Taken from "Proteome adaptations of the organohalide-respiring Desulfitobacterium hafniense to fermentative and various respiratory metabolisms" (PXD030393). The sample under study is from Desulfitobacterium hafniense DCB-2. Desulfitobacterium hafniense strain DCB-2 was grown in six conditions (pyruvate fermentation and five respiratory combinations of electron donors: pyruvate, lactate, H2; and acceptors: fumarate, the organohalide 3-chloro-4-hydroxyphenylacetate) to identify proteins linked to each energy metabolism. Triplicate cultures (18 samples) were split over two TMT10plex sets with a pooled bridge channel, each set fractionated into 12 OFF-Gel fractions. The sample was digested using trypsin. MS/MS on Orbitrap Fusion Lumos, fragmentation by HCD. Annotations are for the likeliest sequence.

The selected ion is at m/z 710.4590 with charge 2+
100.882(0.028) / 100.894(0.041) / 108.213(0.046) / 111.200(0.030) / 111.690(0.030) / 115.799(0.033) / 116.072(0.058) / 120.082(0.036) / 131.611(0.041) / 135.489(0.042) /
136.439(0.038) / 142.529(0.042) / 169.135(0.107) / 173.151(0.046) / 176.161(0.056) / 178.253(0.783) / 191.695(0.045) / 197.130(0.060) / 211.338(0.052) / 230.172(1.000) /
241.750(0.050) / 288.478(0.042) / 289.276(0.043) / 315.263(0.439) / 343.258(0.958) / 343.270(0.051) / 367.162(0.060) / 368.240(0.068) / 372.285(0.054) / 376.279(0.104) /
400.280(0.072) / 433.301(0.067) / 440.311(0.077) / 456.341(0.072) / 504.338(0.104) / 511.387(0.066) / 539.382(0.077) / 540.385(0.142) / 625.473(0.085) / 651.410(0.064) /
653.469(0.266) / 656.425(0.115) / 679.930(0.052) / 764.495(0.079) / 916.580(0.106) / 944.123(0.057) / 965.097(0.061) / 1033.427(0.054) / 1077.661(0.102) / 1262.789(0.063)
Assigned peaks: y1 (376.279), y2 (433.301), y3 (504.338), y4 (651.410), y5 (764.495), y8 (1077.661), b1 (343.258), b2 (456.341), b4 (656.425), b6 (916.580), a1 (315.263), immonium F (120.082), tag ion (230.172)
Interpretation: [+229.1629]-ILAELFAGK[+229.1629]
Assignment confidence: confident, 99%
Alternatives: none in contention
PTMs: a TMT 6/10/11-plex tag on the N-terminus and a TMT 6/10/11-plex tag on K9
Molecular formula: C62[13C]8H116N12[15N]2O16
Theoretical neutral mass: 1418.8903 Da
Intensity explained: 52%
Bonds covered: 7 of 8
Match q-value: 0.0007
Organism: Desulfitobacterium hafniense
Neutral mass: 1418.903 Da
Order taken from the database: A3-E4